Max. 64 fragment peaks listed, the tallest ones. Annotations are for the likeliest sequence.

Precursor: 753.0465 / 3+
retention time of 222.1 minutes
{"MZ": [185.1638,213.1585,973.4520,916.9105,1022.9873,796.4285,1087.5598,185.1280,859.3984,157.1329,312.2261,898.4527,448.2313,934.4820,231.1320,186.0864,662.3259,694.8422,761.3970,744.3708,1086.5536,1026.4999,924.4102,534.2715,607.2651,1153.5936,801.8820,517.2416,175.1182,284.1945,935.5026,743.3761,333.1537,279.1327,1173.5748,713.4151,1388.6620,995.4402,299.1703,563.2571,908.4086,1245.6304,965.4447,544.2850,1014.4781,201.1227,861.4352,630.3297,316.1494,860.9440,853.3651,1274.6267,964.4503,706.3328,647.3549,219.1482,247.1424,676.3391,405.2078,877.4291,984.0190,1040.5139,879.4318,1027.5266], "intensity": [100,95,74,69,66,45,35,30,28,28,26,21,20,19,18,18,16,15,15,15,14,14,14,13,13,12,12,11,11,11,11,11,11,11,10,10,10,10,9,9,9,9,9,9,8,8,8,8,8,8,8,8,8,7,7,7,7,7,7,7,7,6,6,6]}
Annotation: 175.1182 y1, 448.2313 y3, 563.2571 y4, 662.3259 y5, 761.3970 y6, 898.4527 y7, 1026.4999 y8, 1173.5748 y9, 1274.6267 y10, 1388.6620 y11, 694.8422 y11^2, 744.3708 y12^2, 801.8820 y13^2, 859.3984 y14^2, 916.9105 y15^2, 973.4520 y16^2, 1022.9873 y17^2, 213.1585 b2, 312.2261 b3, 743.3761 y6-H2O, 964.4503 y16-H2O^2, 1014.4781 y17-NH3^2, 185.1638 a2
Peptide candidates:
1. VIVLDDDVNTFQHVVDC(+57.02)LR [near certain]
Mods: carbamidomethylation on C17; Intensity explained: 57%; Cleavages seen: 16 of 18; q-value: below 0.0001; Observed mass: 2256.118 Da

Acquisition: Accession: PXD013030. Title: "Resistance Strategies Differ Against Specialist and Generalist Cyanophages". Experimental condition: organism: Synechococcus; treatment: cyanophage infection. The protease here was trypsin. Note that the data were acquired on Q Exactive with HCD fragmentation.